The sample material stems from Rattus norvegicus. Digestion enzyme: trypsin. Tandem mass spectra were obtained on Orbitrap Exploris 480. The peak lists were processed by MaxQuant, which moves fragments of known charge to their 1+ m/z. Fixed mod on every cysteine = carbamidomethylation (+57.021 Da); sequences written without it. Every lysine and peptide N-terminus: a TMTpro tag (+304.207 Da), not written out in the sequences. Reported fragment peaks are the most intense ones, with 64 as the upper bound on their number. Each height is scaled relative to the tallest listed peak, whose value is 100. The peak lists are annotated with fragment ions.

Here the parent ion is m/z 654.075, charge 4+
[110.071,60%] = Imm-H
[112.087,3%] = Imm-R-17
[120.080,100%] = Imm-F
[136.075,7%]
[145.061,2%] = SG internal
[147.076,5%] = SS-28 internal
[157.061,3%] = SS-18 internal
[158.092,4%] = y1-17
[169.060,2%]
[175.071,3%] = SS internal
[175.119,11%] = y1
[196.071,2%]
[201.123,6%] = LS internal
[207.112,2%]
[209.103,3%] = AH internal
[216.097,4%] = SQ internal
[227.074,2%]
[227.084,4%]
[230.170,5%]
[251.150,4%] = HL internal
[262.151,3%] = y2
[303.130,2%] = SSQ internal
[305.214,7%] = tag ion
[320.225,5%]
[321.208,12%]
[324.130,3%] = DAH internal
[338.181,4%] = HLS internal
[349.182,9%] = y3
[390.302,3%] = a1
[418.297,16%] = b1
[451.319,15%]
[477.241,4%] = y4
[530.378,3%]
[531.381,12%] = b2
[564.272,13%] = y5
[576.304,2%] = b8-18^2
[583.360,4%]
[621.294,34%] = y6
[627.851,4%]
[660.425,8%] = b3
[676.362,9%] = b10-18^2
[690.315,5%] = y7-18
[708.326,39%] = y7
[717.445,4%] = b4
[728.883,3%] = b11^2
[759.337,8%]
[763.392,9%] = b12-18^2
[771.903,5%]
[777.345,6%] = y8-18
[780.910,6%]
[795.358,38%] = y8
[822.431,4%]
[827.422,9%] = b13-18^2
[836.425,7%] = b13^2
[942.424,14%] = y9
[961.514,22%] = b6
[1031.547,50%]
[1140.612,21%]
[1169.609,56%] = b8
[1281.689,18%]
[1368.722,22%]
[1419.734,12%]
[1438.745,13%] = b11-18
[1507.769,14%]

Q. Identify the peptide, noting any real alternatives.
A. LLEGEDAHLSSSQFSSGSQSSR
Certainty: 99%
Other candidates: none in contention

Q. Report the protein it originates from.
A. Keratin, type I cytoskeletal 14 (KRT14, P02533, Homo sapiens), residues 418 to 439.

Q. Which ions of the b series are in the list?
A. b1, b2, b3, b4, b6, b8, b11 and b13.